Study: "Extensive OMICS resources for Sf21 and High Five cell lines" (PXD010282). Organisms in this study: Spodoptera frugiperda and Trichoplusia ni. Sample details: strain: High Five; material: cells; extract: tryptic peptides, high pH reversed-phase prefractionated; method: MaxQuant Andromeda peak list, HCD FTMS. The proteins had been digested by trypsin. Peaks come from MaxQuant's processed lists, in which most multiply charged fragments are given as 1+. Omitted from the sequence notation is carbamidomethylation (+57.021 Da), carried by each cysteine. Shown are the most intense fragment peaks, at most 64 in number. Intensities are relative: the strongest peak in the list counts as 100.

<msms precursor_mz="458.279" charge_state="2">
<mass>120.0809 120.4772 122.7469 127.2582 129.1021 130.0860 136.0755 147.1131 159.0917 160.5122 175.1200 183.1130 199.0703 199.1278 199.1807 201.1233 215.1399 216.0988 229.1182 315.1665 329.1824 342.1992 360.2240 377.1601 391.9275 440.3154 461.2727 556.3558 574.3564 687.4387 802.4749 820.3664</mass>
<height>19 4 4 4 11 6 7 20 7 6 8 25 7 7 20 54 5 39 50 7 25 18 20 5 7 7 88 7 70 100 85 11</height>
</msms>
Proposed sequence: LDLITNVK 0.99
Modifications: none
Elemental formula: C41H74N10O13
Calculated mass: 914.5437 Da
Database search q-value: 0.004
Precursor neutral mass: 914.543 Da
Stretches of unproven order: N6-V7
Peak annotations:
687.4387,y6
461.2727,y4
802.4749,y7
574.3564,y5
201.1233,a2
229.1182,b2
216.0988,int(TN)
329.1824,int(ITN)
147.1131,y1
360.2240,y3
342.1992,b3
129.1021,y1-H2O
315.1665,int(TNV)
130.0860,y1-NH3
215.1399,int(IT)